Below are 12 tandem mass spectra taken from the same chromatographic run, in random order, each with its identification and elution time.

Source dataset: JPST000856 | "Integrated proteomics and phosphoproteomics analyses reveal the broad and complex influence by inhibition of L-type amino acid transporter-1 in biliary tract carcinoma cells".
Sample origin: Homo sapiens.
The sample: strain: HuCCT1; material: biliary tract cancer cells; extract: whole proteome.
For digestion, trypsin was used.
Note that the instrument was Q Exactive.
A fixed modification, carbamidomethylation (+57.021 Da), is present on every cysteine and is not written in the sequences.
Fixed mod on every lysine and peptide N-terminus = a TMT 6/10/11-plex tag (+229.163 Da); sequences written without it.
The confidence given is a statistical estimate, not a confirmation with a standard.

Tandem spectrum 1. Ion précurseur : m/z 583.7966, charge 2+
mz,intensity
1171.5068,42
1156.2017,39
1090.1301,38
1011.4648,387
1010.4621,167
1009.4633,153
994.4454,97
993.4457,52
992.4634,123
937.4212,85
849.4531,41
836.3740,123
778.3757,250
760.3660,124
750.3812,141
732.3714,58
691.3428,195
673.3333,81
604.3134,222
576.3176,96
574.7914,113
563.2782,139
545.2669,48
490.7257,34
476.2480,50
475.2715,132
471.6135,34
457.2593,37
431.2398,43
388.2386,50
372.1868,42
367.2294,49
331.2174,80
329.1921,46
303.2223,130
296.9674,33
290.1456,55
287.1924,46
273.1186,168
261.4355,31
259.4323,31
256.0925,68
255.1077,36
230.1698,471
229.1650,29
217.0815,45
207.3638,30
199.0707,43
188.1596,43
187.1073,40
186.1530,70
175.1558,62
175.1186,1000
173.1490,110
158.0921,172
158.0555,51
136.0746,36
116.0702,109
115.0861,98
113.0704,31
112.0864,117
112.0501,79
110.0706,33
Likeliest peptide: TGSESSVDR
Match probability: 99%
Competing matches: none close
Ions assigned:
  175.1186 y1
  290.1456 y2
  476.2480 y4
  563.2782 y5
  836.3740 y8
  331.2174 b1
  388.2386 b2
  475.2715 b3
  604.3134 b4
  691.3428 b5
  778.3757 b6
  992.4634 b8
  158.0921 y1-NH3
  273.1186 y2-NH3
  372.1868 y3-NH3
  545.2669 y5-H2O
  457.2593 b3-H2O
  673.3333 b5-H2O
  760.3660 b6-H2O
  303.2223 a1
  576.3176 a4
  750.3812 a6
  574.7914 precursor-H2O^2
  187.1073 internal-SV
  199.0707 internal-SE-H2O
  217.0815 internal-SE
  112.0864 imm R-NH3
  230.1698 tag ion
RT: 34.9 min

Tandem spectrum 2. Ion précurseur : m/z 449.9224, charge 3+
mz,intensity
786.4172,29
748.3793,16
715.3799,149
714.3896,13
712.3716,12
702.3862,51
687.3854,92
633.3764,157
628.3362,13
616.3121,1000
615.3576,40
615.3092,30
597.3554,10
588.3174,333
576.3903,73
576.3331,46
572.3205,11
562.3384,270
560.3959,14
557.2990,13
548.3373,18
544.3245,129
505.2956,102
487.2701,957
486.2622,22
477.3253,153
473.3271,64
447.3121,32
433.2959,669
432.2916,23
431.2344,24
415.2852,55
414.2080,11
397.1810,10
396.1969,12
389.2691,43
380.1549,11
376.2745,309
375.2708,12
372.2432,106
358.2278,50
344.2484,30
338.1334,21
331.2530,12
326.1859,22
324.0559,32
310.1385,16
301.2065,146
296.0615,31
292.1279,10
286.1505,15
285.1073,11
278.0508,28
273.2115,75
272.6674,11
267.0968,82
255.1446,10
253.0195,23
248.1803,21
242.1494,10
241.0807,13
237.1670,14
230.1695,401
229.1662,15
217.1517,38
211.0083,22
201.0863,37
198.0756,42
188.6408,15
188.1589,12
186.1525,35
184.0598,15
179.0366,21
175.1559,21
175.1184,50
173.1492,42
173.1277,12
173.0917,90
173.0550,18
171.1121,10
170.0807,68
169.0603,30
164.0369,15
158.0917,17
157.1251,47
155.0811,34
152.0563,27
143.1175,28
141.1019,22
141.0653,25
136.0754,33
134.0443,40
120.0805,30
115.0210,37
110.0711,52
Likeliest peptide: AADEVAEGK
Match probability: 99%
Competing matches: none close
Ions assigned:
  376.2745 y1
  188.6408 y1^2
  433.2959 y2
  217.1517 y2^2
  562.3384 y3
  633.3764 y4
  301.2065 b1
  372.2432 b2
  487.2701 b3
  616.3121 b4
  715.3799 b5
  786.4172 b6
  415.2852 y2-H2O
  544.3245 y3-H2O
  272.6674 y3-H2O^2
  273.2115 a1
  344.2484 a2
  588.3174 a4
  687.3854 a5
  143.1175 internal-VA-CO
  171.1121 internal-VA
  173.0917 internal-AE-CO
  201.0863 internal-AE
  230.1695 tag ion
RT: 60.2 min

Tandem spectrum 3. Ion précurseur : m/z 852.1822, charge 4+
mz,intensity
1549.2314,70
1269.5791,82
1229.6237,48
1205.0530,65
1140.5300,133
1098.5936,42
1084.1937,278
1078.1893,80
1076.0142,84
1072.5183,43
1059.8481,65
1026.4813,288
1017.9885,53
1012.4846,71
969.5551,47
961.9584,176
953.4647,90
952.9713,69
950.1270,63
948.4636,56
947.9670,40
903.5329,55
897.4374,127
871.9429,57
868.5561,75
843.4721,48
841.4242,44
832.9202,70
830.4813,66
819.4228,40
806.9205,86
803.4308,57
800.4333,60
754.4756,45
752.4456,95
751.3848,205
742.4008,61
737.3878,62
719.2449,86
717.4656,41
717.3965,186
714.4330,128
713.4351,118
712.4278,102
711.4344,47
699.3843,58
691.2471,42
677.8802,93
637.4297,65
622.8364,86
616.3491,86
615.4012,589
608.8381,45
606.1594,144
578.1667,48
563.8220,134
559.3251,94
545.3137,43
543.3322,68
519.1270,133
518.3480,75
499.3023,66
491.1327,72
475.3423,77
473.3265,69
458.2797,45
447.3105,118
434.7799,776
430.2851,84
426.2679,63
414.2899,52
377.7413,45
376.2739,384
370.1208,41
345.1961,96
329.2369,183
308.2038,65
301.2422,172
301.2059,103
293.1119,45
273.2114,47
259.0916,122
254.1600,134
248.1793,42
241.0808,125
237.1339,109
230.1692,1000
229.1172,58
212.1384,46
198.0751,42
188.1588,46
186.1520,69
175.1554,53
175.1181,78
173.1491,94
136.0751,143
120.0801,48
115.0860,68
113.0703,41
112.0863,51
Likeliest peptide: VTEGTIREEQEYEEEVEEEPRPAAK
Match probability: 99%
Competing matches: none close
Ions assigned:
  376.2739 y1
  447.3105 y2
  518.3480 y3
  615.4012 y4
  308.2038 y4^2
  868.5561 y6
  434.7799 y6^2
  499.3023 y7^2
  563.8220 y8^2
  677.8802 y10^2
  742.4008 y11^2
  806.9205 y12^2
  952.9713 y14^2
  329.2369 b1
  430.2851 b2
  559.3251 b3
  616.3491 b4
  717.3965 b5
  830.4813 b6
  622.8364 b9^2
  751.3848 b11^2
  832.9202 b12^2
  897.4374 b13^2
  961.9584 b14^2
  1026.4813 b15^2
  1076.0142 b16^2
  1140.5300 b17^2
  1205.0530 b18^2
  1269.5791 b19^2
  754.4756 y5-NH3
  377.7413 y5-NH3^2
  426.2679 y6-NH3^2
  1072.5183 y16-H2O^2
  699.3843 b5-H2O
  969.5551 b7-NH3
  1098.5936 b8-NH3
  301.2422 a1
  229.1172 internal-EV
  241.0808 internal-EE-H2O
  254.1600 internal-PR
  259.0916 internal-EE
  293.1119 internal-EY
  112.0863 imm R-NH3
  136.0751 imm Y
  230.1692 tag ion
  953.4647 y14^2 isotope
RT: 97.1 min

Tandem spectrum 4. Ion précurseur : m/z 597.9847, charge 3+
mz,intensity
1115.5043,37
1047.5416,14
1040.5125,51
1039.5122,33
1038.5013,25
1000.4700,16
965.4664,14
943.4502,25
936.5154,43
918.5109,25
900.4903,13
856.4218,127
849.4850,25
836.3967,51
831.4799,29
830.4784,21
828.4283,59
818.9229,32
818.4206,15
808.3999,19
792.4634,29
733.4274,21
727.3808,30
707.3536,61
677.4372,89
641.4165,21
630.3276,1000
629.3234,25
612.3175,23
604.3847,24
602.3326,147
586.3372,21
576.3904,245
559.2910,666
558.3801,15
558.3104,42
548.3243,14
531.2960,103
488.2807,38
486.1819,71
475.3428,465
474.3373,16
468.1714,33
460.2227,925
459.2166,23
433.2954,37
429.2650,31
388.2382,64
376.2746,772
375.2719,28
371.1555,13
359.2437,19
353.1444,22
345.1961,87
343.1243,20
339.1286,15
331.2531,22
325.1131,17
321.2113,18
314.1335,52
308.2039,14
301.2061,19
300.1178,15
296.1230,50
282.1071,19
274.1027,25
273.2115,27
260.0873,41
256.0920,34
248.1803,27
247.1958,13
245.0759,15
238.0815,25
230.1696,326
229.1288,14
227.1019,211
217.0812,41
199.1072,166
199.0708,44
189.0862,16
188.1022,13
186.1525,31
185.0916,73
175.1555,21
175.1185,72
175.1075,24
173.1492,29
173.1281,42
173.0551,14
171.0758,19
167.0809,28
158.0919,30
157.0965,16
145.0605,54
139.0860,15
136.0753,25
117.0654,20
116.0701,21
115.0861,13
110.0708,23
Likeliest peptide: DDVAPESGDTTVK
Match probability: 99%
Competing matches: none close
Ions assigned:
  376.2746 y1
  475.3428 y2
  576.3904 y3
  677.4372 y4
  792.4634 y5
  849.4850 y6
  936.5154 y7
  345.1961 b1
  460.2227 b2
  559.2910 b3
  630.3276 b4
  727.3808 b5
  856.4218 b6
  943.4502 b7
  1000.4700 b8
  1115.5043 b9
  558.3801 y3-H2O
  831.4799 y6-H2O
  918.5109 y7-H2O
  1047.5416 y8-H2O
  612.3175 b4-H2O
  531.2960 a3
  602.3326 a4
  828.4283 a6
  117.0654 internal-SG-CO
  145.0605 internal-SG
  173.0551 internal-GD
  189.0862 internal-ES-CO
  199.0708 internal-ES-H2O
  199.1072 internal-PE-CO
  217.0812 internal-ES
  227.1019 internal-PE
  256.0920 internal-ESG-H2O
  260.0873 internal-SGD
  274.1027 internal-ESG
  296.1230 internal-PES-H2O
  314.1335 internal-PES
  371.1555 internal-PESG
  486.1819 internal-PESGD
  230.1696 tag ion
RT: 67.6 min

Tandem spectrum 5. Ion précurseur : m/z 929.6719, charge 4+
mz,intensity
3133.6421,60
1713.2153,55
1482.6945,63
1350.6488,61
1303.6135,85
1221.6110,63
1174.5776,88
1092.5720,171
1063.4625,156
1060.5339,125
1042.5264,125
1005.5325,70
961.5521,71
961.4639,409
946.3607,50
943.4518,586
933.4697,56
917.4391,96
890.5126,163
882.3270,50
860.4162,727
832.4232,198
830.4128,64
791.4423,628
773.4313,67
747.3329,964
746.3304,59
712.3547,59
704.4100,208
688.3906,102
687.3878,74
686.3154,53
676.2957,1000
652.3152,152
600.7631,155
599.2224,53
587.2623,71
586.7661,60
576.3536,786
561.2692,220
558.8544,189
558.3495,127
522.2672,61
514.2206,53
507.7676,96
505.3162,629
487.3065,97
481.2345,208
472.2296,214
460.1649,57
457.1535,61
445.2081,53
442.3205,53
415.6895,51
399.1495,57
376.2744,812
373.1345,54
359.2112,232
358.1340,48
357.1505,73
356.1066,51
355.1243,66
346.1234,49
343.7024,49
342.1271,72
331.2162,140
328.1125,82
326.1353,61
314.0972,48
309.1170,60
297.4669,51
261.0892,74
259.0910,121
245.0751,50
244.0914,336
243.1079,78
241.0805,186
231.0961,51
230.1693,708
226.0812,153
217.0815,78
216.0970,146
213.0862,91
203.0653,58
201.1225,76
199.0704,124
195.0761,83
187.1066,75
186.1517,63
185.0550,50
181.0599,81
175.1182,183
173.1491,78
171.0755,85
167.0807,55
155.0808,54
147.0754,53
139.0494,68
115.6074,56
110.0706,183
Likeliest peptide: ESDDALTVNEETSEENNQMEESDVSQAEK
Match probability: 99%
Competing matches: none close
Ions assigned:
  376.2744 y1
  505.3162 y2
  576.3536 y3
  704.4100 y4
  791.4423 y5
  890.5126 y6
  1005.5325 y7
  1092.5720 y8
  1221.6110 y9
  1350.6488 y10
  359.2112 b1
  561.2692 b3
  676.2957 b4
  747.3329 b5
  860.4162 b6
  961.4639 b7
  1060.5339 b8
  1174.5776 b9
  1303.6135 b10
  487.3065 y2-H2O
  687.3878 y4-NH3
  343.7024 y4-H2O^2
  773.4313 y5-H2O
  943.4518 b7-H2O
  1042.5264 b8-H2O
  331.2162 a1
  832.4232 a6
  933.4697 a7
  185.0550 internal-SD-H2O
  187.1066 internal-VS
  199.0704 internal-SE-H2O
  201.1225 internal-TV
  203.0653 internal-SD
  213.0862 internal-ET-H2O
  216.0970 internal-SQ
  217.0815 internal-SE
  226.0812 internal-NE-H2O
  231.0961 internal-ET
  241.0805 internal-EE-H2O
  243.1079 internal-NQ
  244.0914 internal-NE
  259.0910 internal-EE
  261.0892 internal-ME
  328.1125 internal-SEE-H2O
  346.1234 internal-SEE
  355.1243 internal-NEE-H2O
  357.1505 internal-NNQ
  358.1340 internal-ENN
  373.1345 internal-NEE
  460.1649 internal-SEEN
  230.1693 tag ion
RT: 92.6 min

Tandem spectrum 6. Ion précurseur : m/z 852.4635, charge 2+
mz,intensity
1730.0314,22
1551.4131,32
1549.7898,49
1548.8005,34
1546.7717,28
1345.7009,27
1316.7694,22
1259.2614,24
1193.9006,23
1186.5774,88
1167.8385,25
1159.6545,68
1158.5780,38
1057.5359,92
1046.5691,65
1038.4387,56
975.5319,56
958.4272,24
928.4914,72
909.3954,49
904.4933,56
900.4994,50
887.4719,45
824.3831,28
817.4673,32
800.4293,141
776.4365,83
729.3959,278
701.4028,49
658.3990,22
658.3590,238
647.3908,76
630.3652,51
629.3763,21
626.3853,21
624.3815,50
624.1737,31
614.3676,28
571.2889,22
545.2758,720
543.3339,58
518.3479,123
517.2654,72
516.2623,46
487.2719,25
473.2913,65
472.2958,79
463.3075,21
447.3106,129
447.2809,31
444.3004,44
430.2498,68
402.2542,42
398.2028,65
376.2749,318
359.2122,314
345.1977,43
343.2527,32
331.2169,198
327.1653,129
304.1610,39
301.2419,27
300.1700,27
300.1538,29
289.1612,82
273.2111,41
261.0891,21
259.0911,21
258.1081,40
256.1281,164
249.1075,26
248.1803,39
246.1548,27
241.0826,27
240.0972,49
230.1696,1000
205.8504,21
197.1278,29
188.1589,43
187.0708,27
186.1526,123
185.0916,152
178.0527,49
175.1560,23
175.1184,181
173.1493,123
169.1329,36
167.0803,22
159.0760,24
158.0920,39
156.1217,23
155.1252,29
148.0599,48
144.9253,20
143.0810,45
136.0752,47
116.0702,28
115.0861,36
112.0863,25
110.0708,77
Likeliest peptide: EADLAAQEEAAK
Match probability: 99%
Competing matches: none close
Ions assigned:
  376.2749 y1
  447.3106 y2
  518.3479 y3
  647.3908 y4
  776.4365 y5
  904.4933 y6
  975.5319 y7
  1046.5691 y8
  1159.6545 y9
  1345.7009 y11
  359.2122 b1
  430.2498 b2
  545.2758 b3
  658.3590 b4
  729.3959 b5
  800.4293 b6
  928.4914 b7
  1057.5359 b8
  1186.5774 b9
  629.3763 y4-H2O
  630.3652 y4-NH3
  887.4719 y6-NH3
  331.2169 a1
  402.2542 a2
  701.4028 a5
  900.4994 a7
  1158.5780 a9
  115.0861 internal-AA-CO
  143.0810 internal-AA
  159.0760 internal-AD-CO
  187.0708 internal-AD
  240.0972 internal-QE-H2O
  241.0826 internal-EE-H2O
  258.1081 internal-QE
  259.0911 internal-EE
  300.1538 internal-ADL
  230.1696 tag ion
RT: 76.5 min

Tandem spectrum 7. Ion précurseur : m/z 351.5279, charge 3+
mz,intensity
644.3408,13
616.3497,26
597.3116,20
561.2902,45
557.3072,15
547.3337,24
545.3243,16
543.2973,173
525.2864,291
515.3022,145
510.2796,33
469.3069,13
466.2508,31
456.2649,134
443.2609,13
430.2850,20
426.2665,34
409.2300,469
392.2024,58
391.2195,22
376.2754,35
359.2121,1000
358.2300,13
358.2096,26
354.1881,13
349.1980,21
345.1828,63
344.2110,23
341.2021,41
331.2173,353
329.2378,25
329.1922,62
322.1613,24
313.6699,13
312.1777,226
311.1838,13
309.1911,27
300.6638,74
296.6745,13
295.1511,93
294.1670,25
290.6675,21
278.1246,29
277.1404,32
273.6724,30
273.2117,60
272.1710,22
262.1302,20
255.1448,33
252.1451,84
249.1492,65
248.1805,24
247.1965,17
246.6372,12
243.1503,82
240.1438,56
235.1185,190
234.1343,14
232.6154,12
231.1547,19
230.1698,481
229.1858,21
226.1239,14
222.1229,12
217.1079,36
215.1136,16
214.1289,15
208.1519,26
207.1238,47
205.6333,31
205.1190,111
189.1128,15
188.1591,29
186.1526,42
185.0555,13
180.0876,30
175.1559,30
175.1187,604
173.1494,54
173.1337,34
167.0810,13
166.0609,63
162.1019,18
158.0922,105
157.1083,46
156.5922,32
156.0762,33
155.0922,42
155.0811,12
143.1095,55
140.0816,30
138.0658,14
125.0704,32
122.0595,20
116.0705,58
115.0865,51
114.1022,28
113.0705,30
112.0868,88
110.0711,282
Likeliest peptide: EPSTPHR
Match probability: 99%
Competing matches: none close
Ions assigned:
  175.1187 y1
  312.1777 y2
  156.5922 y2^2
  409.2300 y3
  205.1190 y3^2
  510.2796 y4
  597.3116 y5
  359.2121 b1
  456.2649 b2
  543.2973 b3
  644.3408 b4
  157.1083 y1-H2O
  158.0922 y1-NH3
  294.1670 y2-H2O
  295.1511 y2-NH3
  391.2195 y3-H2O
  392.2024 y3-NH3
  246.6372 y4-H2O^2
  525.2864 b3-H2O
  331.2173 a1
  515.3022 a3
  616.3497 a4
  207.1238 internal-PH-CO
  235.1185 internal-PH
  110.0711 imm H
  112.0868 imm R-NH3
  230.1698 tag ion
RT: 34.3 min

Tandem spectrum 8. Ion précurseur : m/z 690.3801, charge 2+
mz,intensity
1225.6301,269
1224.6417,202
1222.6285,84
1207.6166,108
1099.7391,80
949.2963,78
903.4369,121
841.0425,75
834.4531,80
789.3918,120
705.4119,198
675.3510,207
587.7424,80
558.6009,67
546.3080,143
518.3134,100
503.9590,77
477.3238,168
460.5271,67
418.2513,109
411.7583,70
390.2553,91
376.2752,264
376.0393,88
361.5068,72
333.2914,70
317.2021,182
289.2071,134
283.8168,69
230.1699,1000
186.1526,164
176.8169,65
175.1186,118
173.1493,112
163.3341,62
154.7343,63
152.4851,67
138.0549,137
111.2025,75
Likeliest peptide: STQENNTK
Match probability: 99%
Competing matches: none close
Ions assigned:
  376.2752 y1
  477.3238 y2
  705.4119 y4
  834.4531 y5
  317.2021 b1
  418.2513 b2
  546.3080 b3
  675.3510 b4
  789.3918 b5
  903.4369 b6
  289.2071 a1
  390.2553 a2
  518.3134 a3
  230.1699 tag ion
RT: 36.8 min

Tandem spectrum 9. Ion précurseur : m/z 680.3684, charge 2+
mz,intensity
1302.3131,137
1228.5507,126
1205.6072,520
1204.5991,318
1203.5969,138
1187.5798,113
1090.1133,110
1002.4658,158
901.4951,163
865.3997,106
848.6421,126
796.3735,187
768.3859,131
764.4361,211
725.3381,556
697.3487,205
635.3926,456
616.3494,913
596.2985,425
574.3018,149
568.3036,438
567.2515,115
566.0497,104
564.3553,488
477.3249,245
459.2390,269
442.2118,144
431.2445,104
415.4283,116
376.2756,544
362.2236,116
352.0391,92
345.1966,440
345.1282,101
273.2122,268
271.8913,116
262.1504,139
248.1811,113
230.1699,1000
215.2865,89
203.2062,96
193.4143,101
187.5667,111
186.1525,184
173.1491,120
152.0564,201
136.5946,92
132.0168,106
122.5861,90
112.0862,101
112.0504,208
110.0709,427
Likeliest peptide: DNHEASTK
Match probability: 99%
Competing matches: none close
Ions assigned:
  376.2756 y1
  477.3249 y2
  564.3553 y3
  635.3926 y4
  764.4361 y5
  901.4951 y6
  345.1966 b1
  459.2390 b2
  596.2985 b3
  725.3381 b4
  796.3735 b5
  442.2118 b6^2
  865.3997 b6-H2O
  431.2445 a2
  568.3036 a3
  697.3487 a4
  768.3859 a5
  110.0709 imm H
  230.1699 tag ion
RT: 33.9 min

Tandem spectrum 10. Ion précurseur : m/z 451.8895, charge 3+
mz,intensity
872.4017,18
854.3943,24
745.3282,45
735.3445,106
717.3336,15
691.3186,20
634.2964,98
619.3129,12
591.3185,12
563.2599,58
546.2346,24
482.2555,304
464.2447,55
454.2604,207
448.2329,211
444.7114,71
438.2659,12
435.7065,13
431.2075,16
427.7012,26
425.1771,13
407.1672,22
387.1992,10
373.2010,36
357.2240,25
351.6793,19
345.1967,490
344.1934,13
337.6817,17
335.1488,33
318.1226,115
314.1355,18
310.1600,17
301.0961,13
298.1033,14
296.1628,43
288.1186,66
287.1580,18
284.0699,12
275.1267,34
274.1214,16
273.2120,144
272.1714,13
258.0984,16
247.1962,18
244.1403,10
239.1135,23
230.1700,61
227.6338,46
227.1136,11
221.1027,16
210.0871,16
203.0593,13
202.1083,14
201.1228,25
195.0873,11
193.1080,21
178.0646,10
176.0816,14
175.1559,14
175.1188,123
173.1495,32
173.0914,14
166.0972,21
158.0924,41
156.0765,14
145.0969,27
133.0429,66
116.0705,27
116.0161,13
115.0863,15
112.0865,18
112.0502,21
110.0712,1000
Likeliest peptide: DHHTADLCR
Match probability: 99%
Competing matches: none close
Ions assigned:
  175.1188 y1
  335.1488 y2
  448.2329 y3
  563.2599 y4
  634.2964 y5
  735.3445 y6
  872.4017 y7
  345.1967 b1
  482.2555 b2
  619.3129 b3
  310.1600 b3^2
  158.0924 y1-NH3
  318.1226 y2-NH3
  431.2075 y3-NH3
  546.2346 y4-NH3
  717.3336 y6-H2O
  854.3943 y7-H2O
  427.7012 y7-H2O^2
  464.2447 b2-H2O
  351.6793 b4-H2O^2
  387.1992 b5-H2O^2
  444.7114 b6-H2O^2
  454.2604 a2
  591.3185 a3
  145.0969 internal-TA-CO
  173.0914 internal-TA
  221.1027 internal-HT-H2O
  239.1135 internal-HT
  274.1214 internal-LC
  275.1267 internal-HH
  288.1186 internal-TAD
  425.1771 internal-HTAD
  110.0712 imm H
  112.0865 imm R-NH3
  133.0429 imm C(cam)
  230.1700 tag ion
RT: 33.9 min

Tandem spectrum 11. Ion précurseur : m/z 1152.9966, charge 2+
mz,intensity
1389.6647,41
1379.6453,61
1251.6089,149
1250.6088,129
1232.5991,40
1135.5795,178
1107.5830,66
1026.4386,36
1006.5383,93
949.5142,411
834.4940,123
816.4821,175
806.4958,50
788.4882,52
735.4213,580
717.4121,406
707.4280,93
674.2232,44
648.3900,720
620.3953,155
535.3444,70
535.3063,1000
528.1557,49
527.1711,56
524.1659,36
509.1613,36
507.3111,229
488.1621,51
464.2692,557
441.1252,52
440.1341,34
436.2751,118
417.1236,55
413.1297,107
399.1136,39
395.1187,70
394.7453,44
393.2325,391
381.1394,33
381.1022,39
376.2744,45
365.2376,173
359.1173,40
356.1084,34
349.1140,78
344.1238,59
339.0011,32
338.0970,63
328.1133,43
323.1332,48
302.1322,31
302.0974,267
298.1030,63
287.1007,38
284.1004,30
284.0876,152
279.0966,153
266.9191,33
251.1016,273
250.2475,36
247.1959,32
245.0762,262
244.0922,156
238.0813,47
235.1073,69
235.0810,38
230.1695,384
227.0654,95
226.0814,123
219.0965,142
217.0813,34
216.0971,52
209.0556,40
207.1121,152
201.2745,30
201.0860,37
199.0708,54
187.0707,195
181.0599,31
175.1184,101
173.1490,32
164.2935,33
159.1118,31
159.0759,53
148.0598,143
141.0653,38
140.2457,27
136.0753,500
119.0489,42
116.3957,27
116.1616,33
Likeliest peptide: YAALSVDGEDENEGEDYAE
Match probability: 99%
Competing matches: none close
Ions assigned:
  148.0598 y1
  219.0965 y2
  393.2325 b1
  464.2692 b2
  535.3063 b3
  648.3900 b4
  735.4213 b5
  834.4940 b6
  949.5142 b7
  1006.5383 b8
  1135.5795 b9
  1250.6088 b10
  1379.6453 b11
  201.0860 y2-H2O
  717.4121 b5-H2O
  816.4821 b6-H2O
  1232.5991 b10-H2O
  365.2376 a1
  436.2751 a2
  507.3111 a3
  620.3953 a4
  707.4280 a5
  806.4958 a6
  1107.5830 a9
  159.0759 internal-GE-CO
  187.0707 internal-GE
  207.1121 internal-YA-CO
  216.0971 internal-EN-CO
  217.0813 internal-ED-CO
  226.0814 internal-EN-H2O
  227.0654 internal-ED-H2O
  235.1073 internal-YA
  244.0922 internal-EN
  245.0762 internal-ED
  251.1016 internal-DY-CO
  279.0966 internal-DY
  284.0876 internal-DGE-H2O
  302.0974 internal-DGE
  302.1322 internal-SVD
  359.1173 internal-DEN
  417.1236 internal-DGED
  488.1621 internal-EDEN
  136.0753 imm Y
  230.1695 tag ion
  1251.6089 b10 isotope
RT: 99.7 min

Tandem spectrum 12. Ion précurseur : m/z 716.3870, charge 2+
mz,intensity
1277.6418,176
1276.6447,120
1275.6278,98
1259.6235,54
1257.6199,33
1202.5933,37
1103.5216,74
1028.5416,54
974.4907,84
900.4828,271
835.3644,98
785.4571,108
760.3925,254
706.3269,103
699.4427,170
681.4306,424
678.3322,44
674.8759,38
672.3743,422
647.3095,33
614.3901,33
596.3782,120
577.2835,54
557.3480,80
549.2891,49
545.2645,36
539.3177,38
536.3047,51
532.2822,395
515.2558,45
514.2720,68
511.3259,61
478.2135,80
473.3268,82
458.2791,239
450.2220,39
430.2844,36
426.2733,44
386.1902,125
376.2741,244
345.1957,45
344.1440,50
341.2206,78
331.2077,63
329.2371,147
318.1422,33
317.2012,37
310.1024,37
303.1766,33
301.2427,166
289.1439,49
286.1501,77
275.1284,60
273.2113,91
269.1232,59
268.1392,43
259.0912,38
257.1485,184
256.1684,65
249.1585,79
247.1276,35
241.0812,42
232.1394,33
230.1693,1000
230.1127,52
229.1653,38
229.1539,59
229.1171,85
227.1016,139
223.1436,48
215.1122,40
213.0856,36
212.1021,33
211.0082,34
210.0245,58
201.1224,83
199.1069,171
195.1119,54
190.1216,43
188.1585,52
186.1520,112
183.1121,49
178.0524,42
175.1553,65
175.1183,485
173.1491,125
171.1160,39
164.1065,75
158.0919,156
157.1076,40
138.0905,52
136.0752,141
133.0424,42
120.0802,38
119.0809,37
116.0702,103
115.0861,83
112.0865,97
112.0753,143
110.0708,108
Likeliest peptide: VEVDLDQTQR
Match probability: 99%
Competing matches: none close
Ions assigned:
  175.1183 y1
  303.1766 y2
  532.2822 y4
  647.3095 y5
  760.3925 y6
  974.4907 y8
  1103.5216 y9
  329.2371 b1
  458.2791 b2
  557.3480 b3
  672.3743 b4
  785.4571 b5
  900.4828 b6
  1028.5416 b7
  157.1076 y1-H2O
  158.0919 y1-NH3
  286.1501 y2-NH3
  514.2720 y4-H2O
  515.2558 y4-NH3
  301.2427 a1
  430.2844 a2
  344.1440 internal-EVD
  112.0865 imm R-NH3
  230.1693 tag ion
RT: 77.0 min